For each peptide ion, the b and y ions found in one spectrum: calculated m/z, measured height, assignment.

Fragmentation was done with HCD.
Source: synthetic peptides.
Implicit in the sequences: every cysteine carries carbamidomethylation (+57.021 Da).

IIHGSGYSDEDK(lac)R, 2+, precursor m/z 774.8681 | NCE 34
175.119 10.3 [y1]
364.234 30.3 [b3]
375.235 73.5 [y2]
421.256 5.4 [b4]
508.288 5.3 [b5]
619.305 10.0 [y4]
661.784 95.9 [y11^2+]
718.326 7.4 [y12^2+]
821.364 9.3 [y6]
1041.448 27.3 [y8]
1128.480 39.7 [y9]
1185.502 100.0 [y10]
1322.561 18.0 [y11]

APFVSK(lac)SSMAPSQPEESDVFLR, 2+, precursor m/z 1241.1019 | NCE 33
169.097 13.2 [b2]
175.119 18.0 [y1]
288.203 3.6 [y2]
316.166 32.0 [b3]
415.234 10.7 [b4]
435.271 6.3 [y3]
502.266 6.7 [b5]
534.340 25.8 [y4]
702.382 6.7 [b6]
736.399 11.9 [y6]
789.414 3.1 [b7]
865.441 6.8 [y7]
1007.487 7.7 [b9]
1078.524 3.7 [b10]
1091.537 45.6 [y9]
1219.595 3.9 [y10]
1306.627 8.0 [y11]
1403.680 100.0 [y12]
1474.717 38.4 [y13]
1605.758 14.7 [y14]
1692.790 20.4 [y15]
1779.822 21.4 [y16]

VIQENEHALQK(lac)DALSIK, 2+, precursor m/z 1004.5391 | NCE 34
147.113 64.0 [y1]
213.160 26.5 [b2]
260.197 37.5 [y2]
341.218 45.9 [b3]
347.229 100.0 [y3]
460.313 22.1 [y4]
470.261 10.5 [b4]
531.350 45.0 [y5]
646.377 19.0 [y6]
681.854 11.7 [b11^2+]
846.493 29.0 [y7]
850.405 44.7 [b7]
921.442 56.3 [b8]
974.552 19.8 [y8]
1034.526 46.0 [b9]
1087.636 37.9 [y9]
1158.673 55.3 [y10]
1162.585 34.4 [b10]
1295.732 36.5 [y11]
1362.701 20.5 [b11]
1424.774 14.0 [y12]
1477.728 33.1 [b12]
1538.817 14.8 [y13]
1548.765 20.3 [b13]
1661.849 19.3 [b14]

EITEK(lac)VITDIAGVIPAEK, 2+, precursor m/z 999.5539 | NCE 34
147.113 9.3 [y1]
243.134 8.2 [b2]
276.155 9.0 [y2]
344.182 3.9 [b3]
347.193 5.9 [y3]
444.245 100.0 [y4]
473.224 2.5 [b4]
557.329 20.6 [y5]
673.340 9.1 [b5]
713.419 10.4 [y7]
772.409 9.0 [b6]
784.456 9.9 [y8]
885.493 3.5 [b7]
897.540 5.0 [y9]
986.540 2.4 [b8]
1012.567 9.2 [y10]
1113.615 17.7 [y11]
1226.699 18.5 [y12]
1325.767 8.8 [y13]